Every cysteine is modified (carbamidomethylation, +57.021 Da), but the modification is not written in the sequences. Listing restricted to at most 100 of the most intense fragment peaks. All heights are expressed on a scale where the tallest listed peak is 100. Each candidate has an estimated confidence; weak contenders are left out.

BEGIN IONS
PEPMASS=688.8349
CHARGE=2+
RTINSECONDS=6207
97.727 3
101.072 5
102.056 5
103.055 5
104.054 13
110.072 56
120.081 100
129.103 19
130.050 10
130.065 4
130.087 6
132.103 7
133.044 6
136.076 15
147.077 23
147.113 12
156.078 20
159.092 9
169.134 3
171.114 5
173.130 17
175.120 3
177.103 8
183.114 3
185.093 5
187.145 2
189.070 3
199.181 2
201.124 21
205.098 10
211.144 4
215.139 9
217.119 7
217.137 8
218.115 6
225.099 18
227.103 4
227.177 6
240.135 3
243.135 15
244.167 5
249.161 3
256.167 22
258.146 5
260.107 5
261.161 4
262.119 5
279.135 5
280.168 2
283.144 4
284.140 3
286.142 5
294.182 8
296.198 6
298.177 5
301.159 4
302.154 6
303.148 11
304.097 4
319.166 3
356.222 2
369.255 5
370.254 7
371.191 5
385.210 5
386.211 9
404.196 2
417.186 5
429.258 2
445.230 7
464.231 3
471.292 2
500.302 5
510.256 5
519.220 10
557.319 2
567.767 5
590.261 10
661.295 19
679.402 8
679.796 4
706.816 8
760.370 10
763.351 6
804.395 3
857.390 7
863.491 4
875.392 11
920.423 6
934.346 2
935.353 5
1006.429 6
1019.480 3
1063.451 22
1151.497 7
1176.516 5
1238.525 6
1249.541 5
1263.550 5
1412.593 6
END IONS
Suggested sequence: ISIGMDVAASEFH
Est. probability: 99%
Modifications: none; Elemental formula: C60H93N15O20S; Monoisotopic mass: 1375.6442 Da; Mass error: +8.0 ppm; Backbone bonds with an ion: 11 of 12; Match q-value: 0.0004; Taxon: Nematostella vectensis; Neutral mass: 1375.655 Da; Cleavage: one end was not made by the enzyme; Order not fixed by the main ion series: S10-E11
Fragment ions:
156.08: y1
303.15: y2
519.22: y4
590.26: y5
661.30: y6
760.37: y7
875.39: y8
1006.43: y9
1063.45: y10
1176.52: y11
1263.55: y12
201.12: b2
857.39: y8-H2O
183.11: b2-H2O
296.20: b3-H2O
173.13: a2
171.11: int. IG
189.07: int. GM
240.14: int. SIG-H2O
258.15: int. SIG
286.14: int. DVA
302.15: int. IGM
304.10: int. GMD
102.06: imm(E)
104.05: imm(M)
110.07: imm(H)
120.08: imm(F)

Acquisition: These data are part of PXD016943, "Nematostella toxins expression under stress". Sample source (organism): Nematostella vectensis. Experimental condition: material: whole polyps (3 females pooled); strain: North Carolina population; treatment: control (20 °C, normal conditions). Enzymatic digestion was performed using trypsin. Mass spectrometer Q Exactive, fragmentation HCD.